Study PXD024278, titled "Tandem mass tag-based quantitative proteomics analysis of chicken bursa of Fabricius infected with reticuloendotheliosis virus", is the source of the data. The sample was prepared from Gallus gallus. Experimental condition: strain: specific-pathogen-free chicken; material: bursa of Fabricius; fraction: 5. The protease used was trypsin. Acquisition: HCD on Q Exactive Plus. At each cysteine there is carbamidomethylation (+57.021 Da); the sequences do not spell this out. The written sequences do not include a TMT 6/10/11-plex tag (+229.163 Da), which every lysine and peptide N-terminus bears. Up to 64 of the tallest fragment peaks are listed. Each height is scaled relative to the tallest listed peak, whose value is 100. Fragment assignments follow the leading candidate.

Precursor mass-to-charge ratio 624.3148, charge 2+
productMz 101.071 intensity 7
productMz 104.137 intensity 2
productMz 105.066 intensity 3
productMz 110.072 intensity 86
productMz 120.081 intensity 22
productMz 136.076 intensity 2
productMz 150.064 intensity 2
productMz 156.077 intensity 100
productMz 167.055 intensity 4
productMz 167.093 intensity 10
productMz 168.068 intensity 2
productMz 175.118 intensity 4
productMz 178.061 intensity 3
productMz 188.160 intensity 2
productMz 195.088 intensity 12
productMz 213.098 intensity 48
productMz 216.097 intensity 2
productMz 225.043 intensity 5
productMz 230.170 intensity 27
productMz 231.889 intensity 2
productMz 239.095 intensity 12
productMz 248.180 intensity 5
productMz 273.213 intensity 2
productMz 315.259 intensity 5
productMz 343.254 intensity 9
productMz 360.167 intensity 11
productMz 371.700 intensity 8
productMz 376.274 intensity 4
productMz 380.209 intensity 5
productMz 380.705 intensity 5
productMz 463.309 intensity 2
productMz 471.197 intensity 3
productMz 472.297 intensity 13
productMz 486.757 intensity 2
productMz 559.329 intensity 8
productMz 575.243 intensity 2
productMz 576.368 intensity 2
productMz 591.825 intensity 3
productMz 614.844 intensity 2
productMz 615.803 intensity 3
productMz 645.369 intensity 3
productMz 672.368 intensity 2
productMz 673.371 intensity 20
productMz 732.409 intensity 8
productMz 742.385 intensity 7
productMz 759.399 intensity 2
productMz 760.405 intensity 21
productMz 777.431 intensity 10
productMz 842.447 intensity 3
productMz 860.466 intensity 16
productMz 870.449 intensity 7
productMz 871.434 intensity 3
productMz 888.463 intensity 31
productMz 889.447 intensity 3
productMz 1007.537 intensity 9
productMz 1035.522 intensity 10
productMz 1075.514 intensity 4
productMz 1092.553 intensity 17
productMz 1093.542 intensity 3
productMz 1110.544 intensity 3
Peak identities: 101.071 (imm(Q)) | 110.072 (imm(H)) | 120.081 (imm(F)) | 156.077 (y1) | 195.088 (y2-H2O) | 213.098 (y2) | 216.097 (internal SQ) | 230.170 (whole tag) | 315.259 (a1) | 343.254 (b1) | 360.167 (y3) | 471.197 (y4-NH3) | 472.297 (b2) | 559.329 (b3) | 615.803 (prec-NH3²⁺) | 673.371 (b4) | 732.409 (a5) | 760.405 (b5) | 860.466 (a6) | 870.449 (b6-H2O) | 871.434 (b6-NH3) | 888.463 (b6) | 1007.537 (a7) | 1035.522 (b7) | 1092.553 (b8)
What it could be:
1) LESNSQFGH (0.99)
Mods: only the fixed ones
Molecular formula: C51[13C]4H83N14[15N]O18
Error: +0.4 ppm
Measured neutral mass: 1246.615 Da